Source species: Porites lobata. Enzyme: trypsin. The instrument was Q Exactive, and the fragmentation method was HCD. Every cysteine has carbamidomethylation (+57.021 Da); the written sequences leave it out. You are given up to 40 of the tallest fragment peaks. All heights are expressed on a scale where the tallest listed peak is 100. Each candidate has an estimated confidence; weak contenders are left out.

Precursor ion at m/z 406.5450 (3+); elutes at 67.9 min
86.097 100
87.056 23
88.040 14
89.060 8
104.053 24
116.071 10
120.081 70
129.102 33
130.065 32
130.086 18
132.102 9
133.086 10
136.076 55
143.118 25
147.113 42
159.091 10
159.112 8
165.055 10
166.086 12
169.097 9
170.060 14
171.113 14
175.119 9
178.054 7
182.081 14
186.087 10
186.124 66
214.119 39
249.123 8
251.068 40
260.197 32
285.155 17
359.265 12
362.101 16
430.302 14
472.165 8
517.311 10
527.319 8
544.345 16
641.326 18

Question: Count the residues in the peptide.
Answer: It contains 11 residues.

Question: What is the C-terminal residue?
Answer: K, that is, lysine.

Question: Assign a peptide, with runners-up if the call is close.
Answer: {"NVMDDVNAVLK": "99%"}

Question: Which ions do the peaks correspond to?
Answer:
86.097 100 imm. L/I
87.056 23 a1
88.040 14 imm. D
89.060 8 unassigned
104.053 24 imm. M
116.071 10 unassigned
120.081 70 unassigned
129.102 33 y1-H2O
130.065 32 unassigned
130.086 18 y1-NH3
132.102 9 unassigned
133.086 10 unassigned
136.076 55 unassigned
143.118 25 AV-CO internal
147.113 42 y1
159.091 10 unassigned
159.112 8 unassigned
165.055 10 unassigned
166.086 12 unassigned
169.097 9 unassigned
170.060 14 unassigned
171.113 14 AV internal
175.119 9 unassigned
178.054 7 unassigned
182.081 14 unassigned
186.087 10 NA internal
186.124 66 a2
214.119 39 b2
249.123 8 unassigned
251.068 40 unassigned
260.197 32 y2
285.155 17 VNA internal
359.265 12 y3
362.101 16 MDD internal
430.302 14 y4
472.165 8 unassigned
517.311 10 unassigned
527.319 8 y5-NH3
544.345 16 y5
641.326 18 unassigned